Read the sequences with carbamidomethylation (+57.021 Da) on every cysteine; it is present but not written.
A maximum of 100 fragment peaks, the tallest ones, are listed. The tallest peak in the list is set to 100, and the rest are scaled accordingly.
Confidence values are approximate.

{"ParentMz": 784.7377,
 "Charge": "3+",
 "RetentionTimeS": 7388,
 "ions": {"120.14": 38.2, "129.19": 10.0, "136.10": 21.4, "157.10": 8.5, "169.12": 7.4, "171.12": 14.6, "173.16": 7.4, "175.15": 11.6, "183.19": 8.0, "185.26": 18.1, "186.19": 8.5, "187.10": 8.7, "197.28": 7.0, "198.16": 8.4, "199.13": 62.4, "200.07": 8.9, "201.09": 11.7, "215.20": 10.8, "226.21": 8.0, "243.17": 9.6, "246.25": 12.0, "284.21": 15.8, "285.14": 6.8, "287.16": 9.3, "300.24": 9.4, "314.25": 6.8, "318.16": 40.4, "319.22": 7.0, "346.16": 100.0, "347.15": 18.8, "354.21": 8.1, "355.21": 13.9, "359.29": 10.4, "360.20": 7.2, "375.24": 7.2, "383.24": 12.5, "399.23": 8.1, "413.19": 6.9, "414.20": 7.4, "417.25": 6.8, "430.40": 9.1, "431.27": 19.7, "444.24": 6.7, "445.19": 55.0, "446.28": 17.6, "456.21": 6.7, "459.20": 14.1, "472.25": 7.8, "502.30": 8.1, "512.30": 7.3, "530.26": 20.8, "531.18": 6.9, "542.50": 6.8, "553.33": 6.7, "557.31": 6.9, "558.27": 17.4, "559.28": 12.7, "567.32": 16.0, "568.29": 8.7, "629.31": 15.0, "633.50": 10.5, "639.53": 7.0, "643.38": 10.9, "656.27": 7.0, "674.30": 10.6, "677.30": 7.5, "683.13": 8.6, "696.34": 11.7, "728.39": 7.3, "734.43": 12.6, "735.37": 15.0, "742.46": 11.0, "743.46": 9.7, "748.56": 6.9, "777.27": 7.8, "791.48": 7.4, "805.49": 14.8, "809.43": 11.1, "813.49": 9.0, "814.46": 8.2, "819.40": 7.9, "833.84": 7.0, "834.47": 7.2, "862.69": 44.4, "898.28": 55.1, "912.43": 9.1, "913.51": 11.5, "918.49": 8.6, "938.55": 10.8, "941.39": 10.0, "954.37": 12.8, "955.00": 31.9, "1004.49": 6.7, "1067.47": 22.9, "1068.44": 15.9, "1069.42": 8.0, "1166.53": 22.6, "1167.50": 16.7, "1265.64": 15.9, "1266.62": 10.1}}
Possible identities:
#1 [Delta:H(2)C(2)]-DGFVIAGGGGMVVVEELEHALAR 0.90
Precursor error: -1.3 ppm
Bonds covered: 20 of 22
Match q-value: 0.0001
Neutral mass: 2351.191 Da
Order not fixed by the main ion series: D1-G2
Peak assignments: 346.16 (b3), 199.13 (b2), 898.28 (y18(2+)), 445.19 (b4), 862.69 (y17(2+)), 318.16 (a3), 120.14 (immonium F), 955.00 (y19(2+)), 1067.47 (y9), 1166.53 (y10), 530.26 (a5), 446.28 (b4 iso1), 558.27 (b5), 1167.50 (y10 iso1), 567.32 (y5), 1265.64 (y11), 1068.44 (y9 iso1), 284.21 (y5(2+)), 629.31 (b6), 805.49 (y15(2+)), 246.25 (y2), 696.34 (y6), 175.15 (y1), 809.43 (y7), 643.38 (b14(2+)), 938.55 (y8), 633.50 (y11(2+)), 359.29 (y3), 1266.62 (y11 iso1), 430.40 (y4), 683.13 (y12(2+)), 157.10 (y1-H2O), 791.48 (y7-H2O), 833.84 (y16(2+)), 413.19 (y4-NH3), 748.56 (y13(2+)), 1004.49 (y20(2+))

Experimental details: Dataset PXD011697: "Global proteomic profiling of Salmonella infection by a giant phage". Taxonomy: Salmonella phage SPN3US. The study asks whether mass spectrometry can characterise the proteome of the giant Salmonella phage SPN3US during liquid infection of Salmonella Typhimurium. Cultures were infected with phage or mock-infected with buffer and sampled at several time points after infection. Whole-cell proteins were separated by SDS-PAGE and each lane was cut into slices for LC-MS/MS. Sample details: material: cells; medium: M9CA medium with glucose. Digestion: trypsin. Tandem mass spectra were obtained on Orbitrap Fusion Lumos. Fragment tolerance: 0.5 m/z.